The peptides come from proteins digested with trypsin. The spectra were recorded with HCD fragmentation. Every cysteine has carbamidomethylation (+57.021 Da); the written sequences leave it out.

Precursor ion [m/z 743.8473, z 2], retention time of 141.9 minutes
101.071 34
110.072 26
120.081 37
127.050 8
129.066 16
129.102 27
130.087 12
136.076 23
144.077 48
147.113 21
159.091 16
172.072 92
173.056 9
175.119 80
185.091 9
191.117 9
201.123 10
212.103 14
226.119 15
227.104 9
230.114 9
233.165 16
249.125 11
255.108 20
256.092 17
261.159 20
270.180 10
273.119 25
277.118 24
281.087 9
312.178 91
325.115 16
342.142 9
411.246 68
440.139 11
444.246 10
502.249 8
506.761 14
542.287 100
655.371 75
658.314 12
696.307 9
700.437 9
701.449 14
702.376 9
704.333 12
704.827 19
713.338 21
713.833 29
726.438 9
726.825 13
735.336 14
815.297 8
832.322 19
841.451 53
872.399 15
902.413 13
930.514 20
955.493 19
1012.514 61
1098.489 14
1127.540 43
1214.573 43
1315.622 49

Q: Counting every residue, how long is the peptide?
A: Number of residues: 12.

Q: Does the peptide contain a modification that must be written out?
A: Yes. Modification list: carbamylation on the N-terminus.

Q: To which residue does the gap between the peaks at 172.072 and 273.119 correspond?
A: A residue mass of 101.048, that of threonine (T), matches the observed gap of 101.047.

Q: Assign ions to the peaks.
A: Imm-Q 101.071 | Imm-H 110.072 | a1 144.077 | Imm-W 159.091 | b1 172.072 | internal DG 173.056 | y1 175.119 | b2-H2O 255.108 | b2-NH3 256.092 | b2 273.119 | y2 312.178 | b3-H2O 342.142 | y3 411.246 | y8²⁺ 506.761 | y4 542.287 | y5 655.371 | y11²⁺ 658.314 | precursor-NH3²⁺ 735.336 | b7-NH3 815.297 | b7 832.322 | y6 841.451 | y7 955.493 | y8 1012.514 | y9 1127.540 | y10 1214.573 | y11 1315.622

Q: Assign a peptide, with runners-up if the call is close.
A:
#1 [Carbamyl]-QTSDGNWLMVHR: 99%